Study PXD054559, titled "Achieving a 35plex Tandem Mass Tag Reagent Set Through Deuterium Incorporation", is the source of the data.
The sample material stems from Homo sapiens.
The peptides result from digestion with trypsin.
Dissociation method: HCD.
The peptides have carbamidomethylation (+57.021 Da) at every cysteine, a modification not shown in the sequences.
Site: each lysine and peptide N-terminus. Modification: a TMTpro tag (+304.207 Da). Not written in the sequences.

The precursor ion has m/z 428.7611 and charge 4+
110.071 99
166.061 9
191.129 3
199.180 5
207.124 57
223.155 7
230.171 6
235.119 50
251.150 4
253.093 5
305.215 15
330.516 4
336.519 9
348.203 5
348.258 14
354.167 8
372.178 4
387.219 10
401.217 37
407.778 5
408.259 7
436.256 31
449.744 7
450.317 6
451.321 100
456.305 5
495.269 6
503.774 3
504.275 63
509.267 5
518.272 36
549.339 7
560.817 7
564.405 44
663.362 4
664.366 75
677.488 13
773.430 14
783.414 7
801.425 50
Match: MLDHPHIIK
Chance of being right: 99%
Runners-up: none found
Modifications: only the fixed ones; Elemental formula: C66[13C]14H132N16[15N]4O18S; Calculated monoisotopic mass: 1711.0100 Da; Error: +3.1 ppm; Explained intensity: 81%; Bond coverage: 8 of 8; Source protein: Serine/threonine-protein kinase SIK2 (SIK2, Q9H0K1); Organism: Homo sapiens
Ion assignments: 451.321 is y1; 564.405 is y2; 677.488 is y3; 407.778 is y4++; 456.305 is y5++; 436.256 is b1; 549.339 is b2; 664.366 is b3; 801.425 is b4; 401.217 is b4++; 449.744 is b5++; 518.272 is b6++; 783.414 is b4-H2O; 509.267 is b6-H2O++; 408.259 is a1; 773.430 is a4; 207.124 is int HP-CO; 223.155 is int HI-CO; 235.119 is int HP; 251.150 is int HI; 253.093 is int DH; 348.203 is int PHI; 372.178 is int HPH; 110.071 is imm. H; 305.215 is tag ion